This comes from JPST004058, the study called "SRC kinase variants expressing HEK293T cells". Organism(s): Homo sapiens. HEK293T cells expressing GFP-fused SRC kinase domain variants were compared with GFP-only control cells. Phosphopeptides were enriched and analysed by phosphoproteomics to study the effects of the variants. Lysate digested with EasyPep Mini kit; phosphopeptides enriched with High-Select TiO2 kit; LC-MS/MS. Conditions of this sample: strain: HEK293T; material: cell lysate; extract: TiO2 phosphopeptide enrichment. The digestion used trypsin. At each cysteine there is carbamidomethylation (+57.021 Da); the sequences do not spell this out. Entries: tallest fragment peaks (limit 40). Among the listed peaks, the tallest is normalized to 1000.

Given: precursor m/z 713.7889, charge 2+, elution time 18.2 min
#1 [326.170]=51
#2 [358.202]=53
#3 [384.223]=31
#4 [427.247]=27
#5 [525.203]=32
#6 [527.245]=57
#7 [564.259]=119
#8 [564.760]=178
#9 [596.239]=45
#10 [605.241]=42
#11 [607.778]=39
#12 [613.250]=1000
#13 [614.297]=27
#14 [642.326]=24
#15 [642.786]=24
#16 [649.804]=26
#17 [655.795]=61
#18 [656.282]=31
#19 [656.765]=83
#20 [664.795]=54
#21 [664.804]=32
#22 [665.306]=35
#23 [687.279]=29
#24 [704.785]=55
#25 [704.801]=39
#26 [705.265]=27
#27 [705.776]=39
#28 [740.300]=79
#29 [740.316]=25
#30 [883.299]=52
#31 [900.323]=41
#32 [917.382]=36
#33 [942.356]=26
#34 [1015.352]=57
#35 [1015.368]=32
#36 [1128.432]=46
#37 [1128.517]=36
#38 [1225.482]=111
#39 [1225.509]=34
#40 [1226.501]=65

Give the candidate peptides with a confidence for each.
NSPLDCGSAS[+79.9663]PNK
Confidence in the match: 0.99

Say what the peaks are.
358.20 is y3, 525.20 is y4, 596.24 is y5, 740.30 is y7, 900.32 is y8, 1015.35 is y9, 1128.43 is y10, 1225.48 is y11, 613.25 is y11++, 656.77 is y12++, 527.25 is b5, 687.28 is b6, 642.33 is y7-H3PO4, 883.30 is y8-NH3, 917.38 is y9-H3PO4, 564.26 is y11-H3PO4++, 607.78 is y12-H3PO4++, 664.80 is parent-H3PO4++, 704.79 is parent-H2O++, 705.27 is parent-NH3++, 326.17 is int(PLD)